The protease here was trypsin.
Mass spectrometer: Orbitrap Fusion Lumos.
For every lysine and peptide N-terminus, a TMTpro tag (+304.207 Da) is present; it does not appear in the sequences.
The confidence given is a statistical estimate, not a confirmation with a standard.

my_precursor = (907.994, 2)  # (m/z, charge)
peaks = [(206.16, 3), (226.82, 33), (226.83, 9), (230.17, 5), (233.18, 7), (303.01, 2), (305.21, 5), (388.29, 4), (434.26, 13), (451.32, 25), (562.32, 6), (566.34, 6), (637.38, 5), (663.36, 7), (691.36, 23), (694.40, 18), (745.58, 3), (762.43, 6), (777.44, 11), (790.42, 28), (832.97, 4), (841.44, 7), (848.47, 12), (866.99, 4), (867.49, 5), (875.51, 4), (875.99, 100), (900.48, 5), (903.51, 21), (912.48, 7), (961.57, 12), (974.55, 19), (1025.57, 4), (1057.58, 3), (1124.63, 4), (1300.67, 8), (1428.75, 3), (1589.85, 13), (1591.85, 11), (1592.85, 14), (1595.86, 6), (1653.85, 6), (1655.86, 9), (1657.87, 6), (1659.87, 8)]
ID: EQEVLAM[+15.9949]GADK [confident, 99%]
Modified residues: oxidation on M7; Calculated mass: 1813.9741 Da; Matched intensity: 69%; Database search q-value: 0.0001; Precursor neutral mass: 1813.973 Da; Stretches of unproven order: none
Explained peaks: 875.99 is precursor-CH4SO++, 790.42 is b4, 451.32 is y1, 691.36 is b3, 903.51 is b5, 974.55 is b6, 694.40 is y4, 434.26 is b1, 961.57 is y7-CH4SO, 848.47 is y6-CH4SO, 777.44 is y5-CH4SO, 1300.67 is b10-CH4SO, 912.48 is y6, 663.36 is a3, 841.44 is y5, 562.32 is b2, 762.43 is a4, 566.34 is y2, 637.38 is y3, 305.21 is cleaved tag, 875.51 is a5, 1025.57 is y7, 1124.63 is y8, 1057.58 is b7-CH4SO